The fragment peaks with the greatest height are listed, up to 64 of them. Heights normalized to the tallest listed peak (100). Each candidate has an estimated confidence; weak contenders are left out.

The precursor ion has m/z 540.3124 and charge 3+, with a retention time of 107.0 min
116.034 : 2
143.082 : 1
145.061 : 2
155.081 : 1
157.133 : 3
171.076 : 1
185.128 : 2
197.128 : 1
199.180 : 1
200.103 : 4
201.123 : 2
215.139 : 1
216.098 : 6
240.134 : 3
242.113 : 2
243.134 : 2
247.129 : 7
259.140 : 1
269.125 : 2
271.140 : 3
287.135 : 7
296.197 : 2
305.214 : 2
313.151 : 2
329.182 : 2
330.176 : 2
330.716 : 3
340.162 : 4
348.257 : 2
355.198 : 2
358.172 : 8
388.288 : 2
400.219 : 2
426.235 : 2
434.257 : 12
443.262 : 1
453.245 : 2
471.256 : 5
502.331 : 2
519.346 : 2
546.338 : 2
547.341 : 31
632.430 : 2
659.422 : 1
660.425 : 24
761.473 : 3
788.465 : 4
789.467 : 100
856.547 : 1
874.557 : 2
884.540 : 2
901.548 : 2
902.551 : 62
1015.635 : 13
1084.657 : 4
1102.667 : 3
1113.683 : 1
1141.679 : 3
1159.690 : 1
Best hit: (tmtpro)-ELIEIISGAAALD (99%)
Error: +0.2 ppm
Bonds covered: 9 of 12
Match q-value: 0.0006
Taxon: Rattus norvegicus
Order not shown by the fragments: L12-D13
Assigned peaks:
mz,ion
789.467,b4
902.551,b5
547.341,b2
660.425,b3
1015.635,b6
434.257,b1
247.129,y2
287.135,int SGAA
216.098,int SGA
1084.657,b7-H2O
200.103,int GAA
1141.679,b8-H2O
157.133,int AL-CO
761.473,a4
1102.667,b7
271.140,int GAAA
185.128,int AL
519.346,a2
884.540,b5-H2O
874.557,a5
145.061,int SG
116.034,y1-H2O
632.430,a3
305.214,tag ion
201.123,int IS
243.134,int IE
329.182,int ISGA
143.082,int AA
1159.690,b8
215.139,int IE-CO

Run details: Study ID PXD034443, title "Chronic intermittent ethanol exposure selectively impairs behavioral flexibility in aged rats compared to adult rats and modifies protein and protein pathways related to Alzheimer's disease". Sample species: Rattus norvegicus. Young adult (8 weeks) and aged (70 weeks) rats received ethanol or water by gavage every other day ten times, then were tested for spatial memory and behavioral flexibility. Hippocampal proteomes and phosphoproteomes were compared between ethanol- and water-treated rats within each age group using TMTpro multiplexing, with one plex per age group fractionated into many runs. Sample details: material: hippocampus; time: aged (70 weeks old at start); tmt mix: ethanol gavage and water gavage rats; fraction: 5. Proteins were digested with trypsin. The measurements were made on Q Exactive HF.